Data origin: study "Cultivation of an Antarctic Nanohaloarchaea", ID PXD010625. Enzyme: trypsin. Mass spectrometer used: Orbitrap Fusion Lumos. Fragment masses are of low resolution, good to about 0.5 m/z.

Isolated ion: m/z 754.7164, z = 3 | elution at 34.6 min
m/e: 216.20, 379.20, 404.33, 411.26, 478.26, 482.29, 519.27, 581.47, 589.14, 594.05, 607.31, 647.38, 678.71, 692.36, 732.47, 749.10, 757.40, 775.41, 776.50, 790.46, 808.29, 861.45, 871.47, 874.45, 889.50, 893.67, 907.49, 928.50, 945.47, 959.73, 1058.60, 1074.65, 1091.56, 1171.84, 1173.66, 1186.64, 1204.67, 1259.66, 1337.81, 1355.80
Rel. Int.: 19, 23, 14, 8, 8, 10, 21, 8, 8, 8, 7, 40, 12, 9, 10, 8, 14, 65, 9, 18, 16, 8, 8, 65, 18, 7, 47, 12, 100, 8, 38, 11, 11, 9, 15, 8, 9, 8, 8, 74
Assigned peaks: b2 at 216.20 | b3 at 379.20 | y4 at 404.33 | b4 at 478.26 | y5 at 519.27 | b12-H2O(2+) at 594.05 | b5 at 607.31 | y6 at 647.38 | y13(2+) at 678.71 | prec-H2O(3+) at 749.10 | y7-H2O at 757.40 | y7 at 775.41 | y7 isotope at 776.50 | b8-H2O at 790.46 | b8 or b16(2+) at 808.29 | y8 at 874.45 | b9-H2O at 889.50 | b9 at 907.49 | y9-NH3 at 928.50 | y9 at 945.47 | y10 at 1058.60 | b11 at 1091.56 | b12-H2O at 1186.64 | b12 at 1204.67 | y13-H2O at 1337.81 | y13 at 1355.80
Peptide matches:
- SQYVEGSGVPSLIAVQQDATGR, probability 0.99
Mods: none | Molecular formula: C96H156N28O35 | Theoretical neutral mass: 2261.1288 Da | Precursor mass error: -0.6 ppm | Backbone bonds with an ion: 13 of 21 | Order not fixed by the main ion series: S1-Q2, G6-V9, P10-S11, A19-R22